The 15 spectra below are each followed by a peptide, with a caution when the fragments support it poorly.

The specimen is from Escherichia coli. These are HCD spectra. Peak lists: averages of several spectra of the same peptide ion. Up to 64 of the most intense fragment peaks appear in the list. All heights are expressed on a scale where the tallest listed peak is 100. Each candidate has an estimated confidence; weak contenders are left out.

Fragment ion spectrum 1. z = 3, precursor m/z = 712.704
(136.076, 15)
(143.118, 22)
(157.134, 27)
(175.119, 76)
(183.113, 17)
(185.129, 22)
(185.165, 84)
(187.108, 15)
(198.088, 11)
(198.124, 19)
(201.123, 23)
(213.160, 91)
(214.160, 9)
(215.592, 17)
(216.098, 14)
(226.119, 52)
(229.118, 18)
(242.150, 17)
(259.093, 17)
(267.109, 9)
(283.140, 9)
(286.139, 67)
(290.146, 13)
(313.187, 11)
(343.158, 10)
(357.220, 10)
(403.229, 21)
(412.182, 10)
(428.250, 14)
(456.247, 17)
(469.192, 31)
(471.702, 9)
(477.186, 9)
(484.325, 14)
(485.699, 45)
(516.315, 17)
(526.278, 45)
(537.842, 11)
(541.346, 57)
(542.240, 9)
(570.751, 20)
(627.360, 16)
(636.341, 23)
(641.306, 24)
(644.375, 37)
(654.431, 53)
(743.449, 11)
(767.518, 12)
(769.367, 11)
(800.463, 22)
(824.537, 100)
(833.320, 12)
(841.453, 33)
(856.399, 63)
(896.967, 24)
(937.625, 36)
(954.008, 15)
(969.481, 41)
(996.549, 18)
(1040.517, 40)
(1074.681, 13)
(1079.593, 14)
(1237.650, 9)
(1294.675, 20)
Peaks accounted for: 136.076 Imm-Y, 175.119 y1, 201.123 a2, 229.118 b2, 484.325 y4, 537.842 y10²⁺, 541.346 y5, 654.431 y6, 767.518 y7, 824.537 y8, 841.453 y15²⁺, 896.967 y16-H2O²⁺, 937.625 y9, 1074.681 y10
Leading candidate: LDPQ(+0.98)GEYEEHLGILGPVIR
Assignment confidence: 99%
Next best: n/a
Molecular formula: C96H150N24O31
Matched intensity: 29%
Residues whose order the peaks leave open: L1-D2, P3-Q4, G5-E9, P16-I18

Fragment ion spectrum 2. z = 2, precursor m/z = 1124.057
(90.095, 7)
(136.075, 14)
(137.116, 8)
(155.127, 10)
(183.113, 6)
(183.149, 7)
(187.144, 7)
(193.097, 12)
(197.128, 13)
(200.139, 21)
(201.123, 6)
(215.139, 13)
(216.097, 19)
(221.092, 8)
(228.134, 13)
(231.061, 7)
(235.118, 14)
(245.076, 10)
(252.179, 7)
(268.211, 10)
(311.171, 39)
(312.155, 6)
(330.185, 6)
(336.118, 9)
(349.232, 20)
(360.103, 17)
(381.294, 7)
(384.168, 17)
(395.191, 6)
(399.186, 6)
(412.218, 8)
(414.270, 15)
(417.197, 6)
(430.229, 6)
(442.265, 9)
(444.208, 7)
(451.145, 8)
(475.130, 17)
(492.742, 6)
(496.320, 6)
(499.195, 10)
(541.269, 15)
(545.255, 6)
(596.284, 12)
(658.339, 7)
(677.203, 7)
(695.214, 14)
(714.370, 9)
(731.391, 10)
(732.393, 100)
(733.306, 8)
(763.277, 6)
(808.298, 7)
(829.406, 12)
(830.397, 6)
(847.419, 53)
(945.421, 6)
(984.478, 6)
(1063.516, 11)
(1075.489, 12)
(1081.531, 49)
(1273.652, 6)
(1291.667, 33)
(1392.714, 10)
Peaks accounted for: 187.144 a2, 197.128 b2-H2O, 215.139 b2, 311.171 b3-H2O, 312.155 b3-NH3, 414.270 a4, 442.265 b4, 596.284 y4-NH3, 658.339 b6, 945.421 y7
Leading candidate: ITNITDVTPIPHNGC(+58.01)R(+58.01)PPK(+58.01)
Assignment confidence: 60%
Next best: n/a

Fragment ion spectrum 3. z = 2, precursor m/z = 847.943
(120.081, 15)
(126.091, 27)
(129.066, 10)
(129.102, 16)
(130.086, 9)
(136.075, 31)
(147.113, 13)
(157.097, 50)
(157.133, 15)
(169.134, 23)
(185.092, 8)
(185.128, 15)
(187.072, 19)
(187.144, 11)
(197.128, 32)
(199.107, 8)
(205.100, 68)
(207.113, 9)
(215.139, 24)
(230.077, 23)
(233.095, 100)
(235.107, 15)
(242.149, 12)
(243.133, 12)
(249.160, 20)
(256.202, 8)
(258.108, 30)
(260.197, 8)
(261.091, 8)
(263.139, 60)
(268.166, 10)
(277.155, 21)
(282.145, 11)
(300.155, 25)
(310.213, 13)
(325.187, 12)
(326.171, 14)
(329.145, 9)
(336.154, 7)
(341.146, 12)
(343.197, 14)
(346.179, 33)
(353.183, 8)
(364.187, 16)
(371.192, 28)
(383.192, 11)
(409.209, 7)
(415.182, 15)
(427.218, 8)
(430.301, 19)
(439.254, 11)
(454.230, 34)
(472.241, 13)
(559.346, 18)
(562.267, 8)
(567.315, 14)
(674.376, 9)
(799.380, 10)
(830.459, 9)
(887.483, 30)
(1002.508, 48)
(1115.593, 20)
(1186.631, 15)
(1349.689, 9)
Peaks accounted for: 129.102 y1-H2O, 130.086 y1-NH3, 136.075 Imm-Y, 147.113 y1, 205.100 a2, 233.095 b2, 260.197 y2, 329.145 int(GGVD), 346.179 b3, 562.267 b5-H2O, 1002.508 y9, 1115.593 y10, 1186.631 y11, 1349.689 y12
Leading candidate: TMLYAINGGVDEK(+43.01)LK
Assignment confidence: 99%
Next best: n/a
Molecular formula: C74H123N19O24S
Matched intensity: 31%
Organism: Escherichia coli
Residues whose order the peaks leave open: T1-M2, N7-K13

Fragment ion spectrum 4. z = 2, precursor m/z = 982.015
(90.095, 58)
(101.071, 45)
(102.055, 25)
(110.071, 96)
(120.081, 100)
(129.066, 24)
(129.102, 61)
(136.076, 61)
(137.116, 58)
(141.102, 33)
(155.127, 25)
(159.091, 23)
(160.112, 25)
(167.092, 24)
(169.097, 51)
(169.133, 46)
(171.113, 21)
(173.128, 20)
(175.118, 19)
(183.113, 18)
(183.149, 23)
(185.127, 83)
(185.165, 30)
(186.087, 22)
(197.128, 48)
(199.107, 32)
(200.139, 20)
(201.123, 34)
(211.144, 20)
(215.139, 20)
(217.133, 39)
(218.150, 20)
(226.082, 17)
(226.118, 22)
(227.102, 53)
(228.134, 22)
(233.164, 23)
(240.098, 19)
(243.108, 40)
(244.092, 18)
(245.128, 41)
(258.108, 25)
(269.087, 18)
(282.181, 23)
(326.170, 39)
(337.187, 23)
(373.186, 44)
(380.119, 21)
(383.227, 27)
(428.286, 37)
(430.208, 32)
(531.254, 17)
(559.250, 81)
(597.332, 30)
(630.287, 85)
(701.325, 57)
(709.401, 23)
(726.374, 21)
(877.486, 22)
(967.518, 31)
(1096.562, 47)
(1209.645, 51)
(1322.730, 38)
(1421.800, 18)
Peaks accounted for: 101.071 Imm-Q, 102.055 Imm-E, 185.127 y1, 269.087 b3-NH3, 597.332 y5, 726.374 y6, 967.518 y8, 1096.562 y9, 1209.645 y10, 1322.730 y11, 1421.800 y12
Leading candidate: GNNQQVLLEQLENQGIR(+10.01)
Assignment confidence: 90%
Next best: n/a
Molecular formula: C75[13C]6H137N23[15N]4O29
Matched intensity: 18%
Organism: Escherichia coli
Residues whose order the peaks leave open: G1-Q5, Q10-L11, N13-I16

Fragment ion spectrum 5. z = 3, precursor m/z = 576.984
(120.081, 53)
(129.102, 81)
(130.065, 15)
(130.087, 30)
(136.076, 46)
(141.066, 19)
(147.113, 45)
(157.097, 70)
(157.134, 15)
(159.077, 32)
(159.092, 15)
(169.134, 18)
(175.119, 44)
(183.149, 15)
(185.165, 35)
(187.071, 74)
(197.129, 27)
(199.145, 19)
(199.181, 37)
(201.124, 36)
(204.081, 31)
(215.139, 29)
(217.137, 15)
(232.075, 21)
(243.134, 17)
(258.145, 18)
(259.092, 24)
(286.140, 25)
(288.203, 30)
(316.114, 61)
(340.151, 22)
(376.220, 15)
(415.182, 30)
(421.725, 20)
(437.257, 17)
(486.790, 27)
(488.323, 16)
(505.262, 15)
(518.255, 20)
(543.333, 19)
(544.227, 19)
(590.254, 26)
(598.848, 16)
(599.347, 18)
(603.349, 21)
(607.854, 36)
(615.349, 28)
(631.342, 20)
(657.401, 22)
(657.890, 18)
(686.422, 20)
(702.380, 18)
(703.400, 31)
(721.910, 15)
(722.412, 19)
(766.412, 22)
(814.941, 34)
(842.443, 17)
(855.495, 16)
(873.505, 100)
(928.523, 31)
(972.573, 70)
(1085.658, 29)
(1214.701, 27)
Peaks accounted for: 129.102 a2, 130.087 y1-NH3, 147.113 y1, 157.097 b2, 258.145 a3, 286.140 b3, 316.114 int(GEE), 376.220 y3, 415.182 b4, 505.262 y4, 599.347 y10-H2O²⁺, 657.890 y11²⁺, 722.412 y12²⁺
Leading candidate: VGEEVEIVGIK(+71.04)ETQK
Assignment confidence: 90%
Next best: n/a
Molecular formula: C75H129N19O27
Matched intensity: 24%
Residues whose order the peaks leave open: V1-G2, V5-K11, T13-Q14

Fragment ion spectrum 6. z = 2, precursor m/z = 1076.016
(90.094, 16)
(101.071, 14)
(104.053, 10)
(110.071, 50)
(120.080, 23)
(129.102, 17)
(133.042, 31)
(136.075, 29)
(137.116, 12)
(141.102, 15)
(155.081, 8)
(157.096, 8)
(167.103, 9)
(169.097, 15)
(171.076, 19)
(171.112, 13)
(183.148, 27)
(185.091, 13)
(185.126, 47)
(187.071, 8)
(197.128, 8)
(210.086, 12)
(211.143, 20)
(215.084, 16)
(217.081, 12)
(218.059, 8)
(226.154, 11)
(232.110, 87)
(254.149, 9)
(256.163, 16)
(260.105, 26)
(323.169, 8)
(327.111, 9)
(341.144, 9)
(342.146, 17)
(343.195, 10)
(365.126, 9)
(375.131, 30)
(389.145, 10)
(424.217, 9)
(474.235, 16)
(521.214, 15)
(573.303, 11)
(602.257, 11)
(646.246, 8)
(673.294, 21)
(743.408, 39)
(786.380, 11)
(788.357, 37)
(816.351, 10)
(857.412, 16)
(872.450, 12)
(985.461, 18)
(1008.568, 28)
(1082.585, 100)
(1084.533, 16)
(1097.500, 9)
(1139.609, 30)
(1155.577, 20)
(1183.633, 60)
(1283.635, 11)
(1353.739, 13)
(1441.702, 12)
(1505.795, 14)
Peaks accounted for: 104.053 Imm-M, 133.042 a1, 232.110 a2, 260.105 b2, 375.131 b3, 786.380 y14-NH3²⁺
Leading candidate: C(+57.02)VDTSM(+57.02)GLTPLEGLVMGTR(+57.02)
Assignment confidence: 45%
Next best: C(+57.02)VDTSMGLTPLEGLVM(+57.02)GTR(+57.02) 15%

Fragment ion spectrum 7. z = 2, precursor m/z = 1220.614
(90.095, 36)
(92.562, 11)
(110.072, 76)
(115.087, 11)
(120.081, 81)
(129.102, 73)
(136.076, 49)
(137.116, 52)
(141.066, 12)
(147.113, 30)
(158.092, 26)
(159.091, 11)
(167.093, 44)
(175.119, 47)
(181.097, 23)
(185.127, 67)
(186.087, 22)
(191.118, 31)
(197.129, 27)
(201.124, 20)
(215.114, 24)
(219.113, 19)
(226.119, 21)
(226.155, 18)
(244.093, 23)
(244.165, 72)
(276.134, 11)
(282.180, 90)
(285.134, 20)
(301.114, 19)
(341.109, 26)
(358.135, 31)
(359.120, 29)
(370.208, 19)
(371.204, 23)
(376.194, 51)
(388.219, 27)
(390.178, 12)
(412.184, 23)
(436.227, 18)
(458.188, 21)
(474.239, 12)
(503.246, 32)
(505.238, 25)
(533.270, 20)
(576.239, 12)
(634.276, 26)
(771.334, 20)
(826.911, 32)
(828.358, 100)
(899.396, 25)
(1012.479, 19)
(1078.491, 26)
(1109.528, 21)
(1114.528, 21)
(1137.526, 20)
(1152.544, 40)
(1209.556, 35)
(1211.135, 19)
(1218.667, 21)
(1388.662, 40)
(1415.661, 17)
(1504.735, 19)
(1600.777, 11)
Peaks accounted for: 110.072 Imm-H, 136.076 Imm-Y, 158.092 y1-NH3, 175.119 y1, 244.093 b2, 341.109 b3-H2O, 359.120 b3, 458.188 b4, 474.239 y4, 1415.661 y12, 1600.777 y14
Leading candidate: ENDVVLVAGKGHEDYQIVGNQR
Assignment confidence: 90%
Next best: n/a
Molecular formula: C104H166N32O36
Matched intensity: 17%
Organism: Escherichia coli
Residues whose order the peaks leave open: E1-N2, V5-A8, G9-K10, G11-V18, G19-Q21

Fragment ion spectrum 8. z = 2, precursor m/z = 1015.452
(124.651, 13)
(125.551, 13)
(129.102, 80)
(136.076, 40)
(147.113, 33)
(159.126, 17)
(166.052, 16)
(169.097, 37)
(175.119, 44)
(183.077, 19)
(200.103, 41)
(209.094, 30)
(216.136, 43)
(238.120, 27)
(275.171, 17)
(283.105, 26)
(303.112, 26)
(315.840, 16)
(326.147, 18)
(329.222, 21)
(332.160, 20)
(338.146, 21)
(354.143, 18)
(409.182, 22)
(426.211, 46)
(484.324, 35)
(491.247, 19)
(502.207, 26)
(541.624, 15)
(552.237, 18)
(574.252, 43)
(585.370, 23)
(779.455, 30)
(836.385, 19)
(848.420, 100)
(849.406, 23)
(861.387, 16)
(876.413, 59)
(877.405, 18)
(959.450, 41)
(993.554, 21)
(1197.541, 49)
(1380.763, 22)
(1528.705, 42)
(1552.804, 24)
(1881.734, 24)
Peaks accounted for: 129.102 y1-H2O, 136.076 Imm-Y, 147.113 y1, 183.077 b2-NH3, 200.103 b2, 275.171 y3, 303.112 int(GNM), 332.160 int(PAY), 354.143 b4-NH3, 491.247 y5, 502.207 b5, 574.252 int(PPYTD), 848.420 y8, 959.450 y9-H2O, 1197.541 y11, 1528.705 y14
Leading candidate: AQGNMPAYGYT(+27.99)PPYTDGAK
Assignment confidence: 85%
Next best: AQGNMPAYGYTPPYT(+27.99)DGAK 5%
Molecular formula: C90H128N22O30S
Matched intensity: 45%
Organism: Escherichia coli
Residues whose order the peaks leave open: A1-Q2, G3-M5, P6-Y8, G9-T11, P12-Y14, T15-D16, G17-A18

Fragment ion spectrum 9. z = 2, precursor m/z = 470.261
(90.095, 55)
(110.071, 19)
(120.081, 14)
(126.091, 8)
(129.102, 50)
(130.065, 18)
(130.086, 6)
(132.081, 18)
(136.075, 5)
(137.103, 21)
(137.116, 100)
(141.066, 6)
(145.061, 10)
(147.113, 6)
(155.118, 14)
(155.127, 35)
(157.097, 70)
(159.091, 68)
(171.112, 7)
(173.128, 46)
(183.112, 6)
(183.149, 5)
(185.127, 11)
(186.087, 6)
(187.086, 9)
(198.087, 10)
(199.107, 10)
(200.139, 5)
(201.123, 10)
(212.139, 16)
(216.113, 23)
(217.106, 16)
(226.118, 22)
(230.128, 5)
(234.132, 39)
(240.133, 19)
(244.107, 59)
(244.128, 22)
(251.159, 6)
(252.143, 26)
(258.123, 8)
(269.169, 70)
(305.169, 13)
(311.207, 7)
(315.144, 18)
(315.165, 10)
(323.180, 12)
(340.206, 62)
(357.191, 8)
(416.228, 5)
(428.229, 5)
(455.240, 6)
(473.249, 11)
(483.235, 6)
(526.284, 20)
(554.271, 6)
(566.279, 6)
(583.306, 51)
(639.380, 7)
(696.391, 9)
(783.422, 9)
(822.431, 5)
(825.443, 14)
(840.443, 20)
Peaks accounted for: 129.102 a2, 137.116 y1-H2O, 145.061 int(GS), 155.127 y1, 157.097 b2, 159.091 Imm-W, 171.112 int(LG), 173.128 int(SL-CO), 183.112 int(SL-H2O), 186.087 int(AN), 201.123 int(SL), 216.113 int(GW-CO), 226.118 b3-H2O, 230.128 int(WA-CO), 244.107 int(GW), 244.128 b3, 251.159 y2-H2O, 252.143 y2-NH3, 258.123 int(WA), 269.169 y2, 315.144 int(GWA), 315.165 int(GSLG), 323.180 y3-NH3, 340.206 y3, 357.191 int(LGW), 428.229 int(LGWA), 526.284 y4, 566.279 y5-NH3, 583.306 y5, 696.391 y6, 783.422 y7, 822.431 y8-H2O, 840.443 y8
Leading candidate: VGSLGWANK(+8.01)
Assignment confidence: 99%
Next best: n/a
Molecular formula: C36[13C]6H66N10[15N]2O12
Matched intensity: 69%
Organism: Escherichia coli
Residues whose order the peaks leave open: none

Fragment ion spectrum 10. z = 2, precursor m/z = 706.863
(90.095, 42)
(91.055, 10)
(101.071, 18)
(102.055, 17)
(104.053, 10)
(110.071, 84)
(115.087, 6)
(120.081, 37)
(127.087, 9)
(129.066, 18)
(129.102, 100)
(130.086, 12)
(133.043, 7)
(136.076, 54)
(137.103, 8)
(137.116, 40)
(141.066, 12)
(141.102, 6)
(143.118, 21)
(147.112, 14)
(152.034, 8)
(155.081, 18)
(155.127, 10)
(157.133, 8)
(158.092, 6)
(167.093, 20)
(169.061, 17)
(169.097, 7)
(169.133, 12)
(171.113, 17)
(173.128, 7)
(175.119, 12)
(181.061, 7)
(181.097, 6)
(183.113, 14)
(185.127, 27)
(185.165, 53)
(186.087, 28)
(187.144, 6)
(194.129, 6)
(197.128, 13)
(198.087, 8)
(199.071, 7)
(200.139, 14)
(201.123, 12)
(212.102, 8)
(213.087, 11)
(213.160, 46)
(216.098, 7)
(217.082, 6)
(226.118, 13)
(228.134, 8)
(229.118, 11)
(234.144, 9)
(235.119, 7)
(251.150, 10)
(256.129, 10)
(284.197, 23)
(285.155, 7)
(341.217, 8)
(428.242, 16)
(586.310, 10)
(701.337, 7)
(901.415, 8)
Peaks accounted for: 102.055 Imm-E, 133.043 Imm-C(cam), 137.116 y1-H2O, 155.127 y1, 185.165 a2, 213.160 b2, 284.197 b3, 428.242 y3, 586.310 y5, 701.337 y6, 901.415 y8
Leading candidate: VIAVEAEDSAC(+57.02)LK(+8.01)
Assignment confidence: 99%
Next best: n/a
Molecular formula: C53[13C]6H101N13[15N]2O22S
Matched intensity: 22%
Organism: Escherichia coli
Residues whose order the peaks leave open: V1-I2, V4-E5, A6-E7, S9-A10, C11-L12

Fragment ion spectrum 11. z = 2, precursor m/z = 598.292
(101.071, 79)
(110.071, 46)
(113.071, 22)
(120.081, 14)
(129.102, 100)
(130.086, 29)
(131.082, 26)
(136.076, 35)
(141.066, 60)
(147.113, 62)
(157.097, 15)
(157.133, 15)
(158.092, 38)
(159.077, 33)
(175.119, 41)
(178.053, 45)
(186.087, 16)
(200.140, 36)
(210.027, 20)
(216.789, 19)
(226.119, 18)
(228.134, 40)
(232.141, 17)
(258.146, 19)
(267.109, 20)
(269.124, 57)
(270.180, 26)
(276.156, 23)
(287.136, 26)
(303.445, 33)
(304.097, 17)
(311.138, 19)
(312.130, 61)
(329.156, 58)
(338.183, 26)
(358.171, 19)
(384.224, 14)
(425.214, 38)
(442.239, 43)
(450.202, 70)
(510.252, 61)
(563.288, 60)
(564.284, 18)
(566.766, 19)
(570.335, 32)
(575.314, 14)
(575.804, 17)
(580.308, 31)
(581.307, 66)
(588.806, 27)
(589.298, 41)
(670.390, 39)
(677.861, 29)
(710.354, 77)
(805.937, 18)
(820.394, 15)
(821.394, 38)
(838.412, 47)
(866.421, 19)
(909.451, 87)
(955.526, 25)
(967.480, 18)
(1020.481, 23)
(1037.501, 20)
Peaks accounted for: 101.071 Imm-Q, 120.081 Imm-F, 129.102 y1-H2O, 130.086 y1-NH3, 131.082 a2, 141.066 b2-H2O, 147.113 y1, 159.077 b2, 258.146 y2-H2O, 269.124 b3-H2O, 276.156 y2, 287.136 b3, 304.097 int(M(+43.01)E), 358.171 b4, 450.202 y3, 510.252 y8-H2O²⁺, 563.288 y4, 564.284 y4 isotope, 710.354 y5, 820.394 y6-H2O, 821.394 y6-NH3, 838.412 y6, 909.451 y7, 1020.481 y8-NH3, 1037.501 y8
Leading candidate: GTQAQFIM(+43.01)EK
Assignment confidence: 99%
Next best: n/a
Molecular formula: C51H82N14O17S
Matched intensity: 48%
Organism: Escherichia coli
Residues whose order the peaks leave open: G1-T2

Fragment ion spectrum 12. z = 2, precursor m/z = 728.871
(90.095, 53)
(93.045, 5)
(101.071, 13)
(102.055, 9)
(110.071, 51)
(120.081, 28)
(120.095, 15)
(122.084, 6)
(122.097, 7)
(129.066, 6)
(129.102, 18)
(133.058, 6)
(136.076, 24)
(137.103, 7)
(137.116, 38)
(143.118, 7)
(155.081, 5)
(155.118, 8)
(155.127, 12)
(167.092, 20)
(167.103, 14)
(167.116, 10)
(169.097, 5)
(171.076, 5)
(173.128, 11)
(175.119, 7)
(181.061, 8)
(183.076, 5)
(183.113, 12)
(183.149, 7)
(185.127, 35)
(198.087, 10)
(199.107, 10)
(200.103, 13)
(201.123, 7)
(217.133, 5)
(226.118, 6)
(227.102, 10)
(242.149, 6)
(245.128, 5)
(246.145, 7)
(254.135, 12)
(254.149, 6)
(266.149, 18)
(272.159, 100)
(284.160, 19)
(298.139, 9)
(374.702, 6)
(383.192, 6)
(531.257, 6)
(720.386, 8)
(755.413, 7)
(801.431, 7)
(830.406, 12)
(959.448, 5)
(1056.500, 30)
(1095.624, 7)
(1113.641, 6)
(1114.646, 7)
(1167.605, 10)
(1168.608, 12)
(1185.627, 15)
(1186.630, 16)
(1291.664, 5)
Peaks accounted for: 101.071 Imm-Q, 102.055 Imm-E, 167.116 y1-H2O, 173.128 a2, 183.113 b2-H2O, 185.127 y1, 201.123 b2, 254.149 y2-H2O, 272.159 y2, 284.160 b3-H2O, 298.139 int(PEA), 383.192 y3-NH3, 531.257 y4, 830.406 y7, 959.448 y8, 1056.500 y9
Leading candidate: ISTVPEAVEMQSR(+10.01)
Assignment confidence: 99%
Next best: n/a
Molecular formula: C54[13C]6H103N13[15N]4O22S
Matched intensity: 33%
Organism: Escherichia coli
Residues whose order the peaks leave open: I1-S2, T3-V4, A7-E9, M10-Q11

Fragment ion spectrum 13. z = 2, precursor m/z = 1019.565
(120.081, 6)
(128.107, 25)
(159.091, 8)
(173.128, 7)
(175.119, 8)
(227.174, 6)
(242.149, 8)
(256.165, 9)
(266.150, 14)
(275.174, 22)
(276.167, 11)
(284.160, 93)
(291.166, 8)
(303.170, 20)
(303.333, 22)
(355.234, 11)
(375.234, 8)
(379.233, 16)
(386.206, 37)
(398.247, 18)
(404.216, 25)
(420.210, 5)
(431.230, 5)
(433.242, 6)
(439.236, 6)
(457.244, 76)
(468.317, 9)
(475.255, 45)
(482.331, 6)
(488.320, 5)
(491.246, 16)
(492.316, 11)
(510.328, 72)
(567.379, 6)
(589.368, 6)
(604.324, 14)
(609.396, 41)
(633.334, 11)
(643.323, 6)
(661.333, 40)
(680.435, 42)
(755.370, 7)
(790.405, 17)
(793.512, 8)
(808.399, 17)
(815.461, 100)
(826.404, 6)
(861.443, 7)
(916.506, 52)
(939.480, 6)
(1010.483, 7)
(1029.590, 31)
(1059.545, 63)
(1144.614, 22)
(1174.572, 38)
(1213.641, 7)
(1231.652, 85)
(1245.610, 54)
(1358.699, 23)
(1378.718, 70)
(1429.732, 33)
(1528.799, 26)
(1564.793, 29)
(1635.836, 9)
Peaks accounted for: 128.107 a1, 159.091 Imm-W, 227.174 int(LI), 242.149 int(QL), 256.165 a2, 266.150 b2-H2O, 284.160 b2, 291.166 y3, 355.234 int(QLI), 379.233 b3-H2O, 420.210 y4, 482.331 a4, 491.246 y5, 492.316 b4-H2O, 510.328 b4, 604.324 y6, 609.396 b5, 680.435 b6, 790.405 y7, 793.512 b7, 861.443 y8, 1059.545 y10, 1174.572 y11, 1245.610 y12, 1358.699 y13, 1429.732 y14, 1528.799 y15
Leading candidate: (+42.01)-LQLIVAIADPTAWIAEGSK
Assignment confidence: 99%
Next best: n/a
Molecular formula: C94H152N22O28
Matched intensity: 44%
Organism: Escherichia coli
Residues whose order the peaks leave open: L1-Q2, P10-T11, G17-K19

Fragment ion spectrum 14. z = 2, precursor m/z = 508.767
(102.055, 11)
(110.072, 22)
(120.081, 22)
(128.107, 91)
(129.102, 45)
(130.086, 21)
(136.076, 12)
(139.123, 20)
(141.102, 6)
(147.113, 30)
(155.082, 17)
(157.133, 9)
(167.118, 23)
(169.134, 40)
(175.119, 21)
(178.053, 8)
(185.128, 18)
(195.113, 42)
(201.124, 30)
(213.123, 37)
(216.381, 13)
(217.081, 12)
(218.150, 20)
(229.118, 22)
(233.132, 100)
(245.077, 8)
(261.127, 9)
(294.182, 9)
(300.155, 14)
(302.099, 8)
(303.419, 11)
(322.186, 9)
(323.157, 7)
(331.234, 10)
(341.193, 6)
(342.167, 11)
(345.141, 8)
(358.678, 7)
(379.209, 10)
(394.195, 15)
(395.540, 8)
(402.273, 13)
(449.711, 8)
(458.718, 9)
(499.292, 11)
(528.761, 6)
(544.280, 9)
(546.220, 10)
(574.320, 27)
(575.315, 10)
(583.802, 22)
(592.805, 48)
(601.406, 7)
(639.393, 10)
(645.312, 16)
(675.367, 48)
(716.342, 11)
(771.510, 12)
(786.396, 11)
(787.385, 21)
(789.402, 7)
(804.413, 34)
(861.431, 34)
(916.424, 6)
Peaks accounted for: 102.055 Imm-E, 128.107 a1, 129.102 y1-H2O, 130.086 y1-NH3, 147.113 y1, 185.128 a2, 195.113 b2-H2O, 201.124 y2-NH3, 213.123 b2, 218.150 y2, 300.155 int(DAI), 331.234 y3, 342.167 b3, 345.141 int(GETG), 394.195 y8-NH3²⁺, 402.273 y4, 499.292 y5-H2O, 574.320 y6, 575.315 y6 isotope, 675.367 y7, 786.396 y8-H2O, 787.385 y8-NH3, 804.413 y8, 861.431 y9
Leading candidate: (+42.01)-LGETGDAIAK
Assignment confidence: 99%
Next best: n/a
Molecular formula: C43H73N11O17
Matched intensity: 50%
Organism: Escherichia coli
Residues whose order the peaks leave open: G5-D6

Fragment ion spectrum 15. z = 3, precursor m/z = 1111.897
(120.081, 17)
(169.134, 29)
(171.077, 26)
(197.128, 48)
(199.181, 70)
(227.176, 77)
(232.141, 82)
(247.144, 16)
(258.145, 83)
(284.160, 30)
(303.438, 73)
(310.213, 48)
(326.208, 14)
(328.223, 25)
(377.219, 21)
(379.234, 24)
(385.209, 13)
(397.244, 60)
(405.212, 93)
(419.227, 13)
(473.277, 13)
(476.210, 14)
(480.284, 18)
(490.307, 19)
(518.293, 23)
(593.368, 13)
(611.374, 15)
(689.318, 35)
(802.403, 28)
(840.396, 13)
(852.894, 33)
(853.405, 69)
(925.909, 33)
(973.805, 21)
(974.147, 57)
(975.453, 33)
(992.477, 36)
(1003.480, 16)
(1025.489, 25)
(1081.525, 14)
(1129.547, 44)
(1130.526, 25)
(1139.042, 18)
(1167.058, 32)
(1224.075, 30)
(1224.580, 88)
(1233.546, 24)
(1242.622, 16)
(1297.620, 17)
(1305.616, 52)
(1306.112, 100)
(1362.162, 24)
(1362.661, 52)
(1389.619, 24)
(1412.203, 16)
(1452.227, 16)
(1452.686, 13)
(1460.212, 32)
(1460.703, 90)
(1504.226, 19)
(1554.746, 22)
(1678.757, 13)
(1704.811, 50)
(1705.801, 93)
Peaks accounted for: 199.181 a2, 227.176 b2, 232.141 y2, 284.160 int(SPV), 310.213 b3-H2O, 328.223 b3, 385.209 int(TSPV), 397.244 b4-H2O, 473.277 int(PVLY), 476.210 y4, 593.368 b6-H2O, 611.374 b6, 689.318 y6, 802.403 y7, 925.909 y16²⁺, 975.453 y17²⁺, 992.477 y8, 1081.525 y19²⁺, 1129.547 y9, 1167.058 y21²⁺, 1224.075 y22²⁺, 1242.622 y10, 1305.616 y23²⁺, 1306.112 y23²⁺ isotope, 1362.162 y24²⁺, 1362.661 y24²⁺ isotope, 1460.212 y26²⁺, 1460.703 y26²⁺ isotope, 1678.757 y14
Leading candidate: LLTSPVLYNGNLVVGDSEGYLHW(+3.99)INVEDGR
Assignment confidence: 99%
Next best: n/a
Molecular formula: C149H229N39O48
Matched intensity: 49%
Organism: Escherichia coli
Residues whose order the peaks leave open: P5-V6, G10-N11, L12-V13, G15-D16, S17-Y20, N25-V26, E27-D28, G29-R30